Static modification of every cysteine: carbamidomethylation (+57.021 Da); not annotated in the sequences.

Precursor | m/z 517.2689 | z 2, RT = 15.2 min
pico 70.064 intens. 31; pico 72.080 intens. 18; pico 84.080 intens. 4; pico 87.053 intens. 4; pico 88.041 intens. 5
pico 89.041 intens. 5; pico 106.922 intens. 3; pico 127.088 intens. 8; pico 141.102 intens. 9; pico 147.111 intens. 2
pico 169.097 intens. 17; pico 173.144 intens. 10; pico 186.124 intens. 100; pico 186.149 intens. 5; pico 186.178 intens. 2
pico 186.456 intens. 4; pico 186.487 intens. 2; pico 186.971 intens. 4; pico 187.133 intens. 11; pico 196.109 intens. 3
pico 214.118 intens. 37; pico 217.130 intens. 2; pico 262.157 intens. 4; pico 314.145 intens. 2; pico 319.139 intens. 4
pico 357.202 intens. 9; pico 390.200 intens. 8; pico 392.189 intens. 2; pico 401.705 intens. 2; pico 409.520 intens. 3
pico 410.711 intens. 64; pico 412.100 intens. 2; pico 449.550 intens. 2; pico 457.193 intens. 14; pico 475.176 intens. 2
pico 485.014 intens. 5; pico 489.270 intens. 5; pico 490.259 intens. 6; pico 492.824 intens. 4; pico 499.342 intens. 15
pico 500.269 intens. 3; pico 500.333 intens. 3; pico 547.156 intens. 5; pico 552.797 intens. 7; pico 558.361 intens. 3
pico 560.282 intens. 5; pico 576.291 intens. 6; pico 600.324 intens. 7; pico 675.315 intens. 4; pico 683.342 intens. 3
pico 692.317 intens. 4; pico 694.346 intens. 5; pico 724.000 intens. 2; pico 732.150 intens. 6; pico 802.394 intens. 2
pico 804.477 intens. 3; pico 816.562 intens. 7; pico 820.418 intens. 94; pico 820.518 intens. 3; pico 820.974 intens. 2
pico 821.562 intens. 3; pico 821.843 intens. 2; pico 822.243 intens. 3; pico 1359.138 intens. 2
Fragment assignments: 147.111 (y1 +K) | 390.200 (y3 +EN) | 489.270 (y4 +V) | 576.291 (y5 +S) | 820.418 (y7 +PF) | 410.711 (y7(2+)) | 214.118 (b2 +NV) | 802.394 (y7-H2O) | 401.705 (y7-H2O(2+)) | 196.109 (b2-H2O) | 186.124 (a2) | 70.064 (Imm-P) | 72.080 (Imm-V) | 84.080 (Imm-K-NH3)
Interpretation: NVPFSVENK (prob. 95%)
Calculated monoisotopic mass: 1032.5240 Da
Precursor error: -0.7 ppm
Bond coverage: 5 of 8
Protein match: Cytochrome c oxidase subunit 7C, mitochondrial (A0A3Q2I0G5)
Location: 120-128
Stretches of unproven order: N1-V2, P3-F4, E7-N8

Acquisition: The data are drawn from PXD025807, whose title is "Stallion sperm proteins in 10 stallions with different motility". Sample origin: Equus caballus. Conditions of this sample: material: spermatozoa; method: reversed-phase UHPLC, positive ESI, Q-TOF, auto MS/MS, label-free. Digestion was done with trypsin. Precursor fragmentation: CID.